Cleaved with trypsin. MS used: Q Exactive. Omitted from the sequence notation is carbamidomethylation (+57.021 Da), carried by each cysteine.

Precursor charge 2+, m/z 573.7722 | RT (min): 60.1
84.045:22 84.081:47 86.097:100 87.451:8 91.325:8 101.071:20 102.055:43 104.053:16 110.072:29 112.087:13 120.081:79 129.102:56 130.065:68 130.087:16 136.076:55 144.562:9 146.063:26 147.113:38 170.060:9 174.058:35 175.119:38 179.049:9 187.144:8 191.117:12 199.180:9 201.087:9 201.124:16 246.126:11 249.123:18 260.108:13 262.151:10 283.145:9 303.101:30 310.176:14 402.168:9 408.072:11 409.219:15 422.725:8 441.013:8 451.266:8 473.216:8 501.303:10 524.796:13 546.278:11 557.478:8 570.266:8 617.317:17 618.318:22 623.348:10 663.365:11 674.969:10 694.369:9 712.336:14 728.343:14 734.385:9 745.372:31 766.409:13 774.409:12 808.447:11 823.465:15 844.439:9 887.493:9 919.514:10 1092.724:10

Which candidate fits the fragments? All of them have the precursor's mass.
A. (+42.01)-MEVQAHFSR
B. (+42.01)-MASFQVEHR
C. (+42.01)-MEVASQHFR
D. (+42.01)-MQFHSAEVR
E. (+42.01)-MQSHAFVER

Option: A; peptide: (+42.01)-MEVQAHFSR.

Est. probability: 0.99
Fragment assignments: y1 = 175.119, y2 = 262.151, y3 = 409.219, y4 = 546.278, y5 = 617.317, y6 = 745.372, y7 = 844.439, y7(2+) = 422.725, b1 = 174.058, b2 = 303.101, b3 = 402.168, y6-NH3 = 728.343, a1 = 146.063, imm E-H2O = 84.045, imm Q = 101.071, imm E = 102.055, imm M = 104.053, imm H = 110.072, imm R-NH3 = 112.087, imm F = 120.081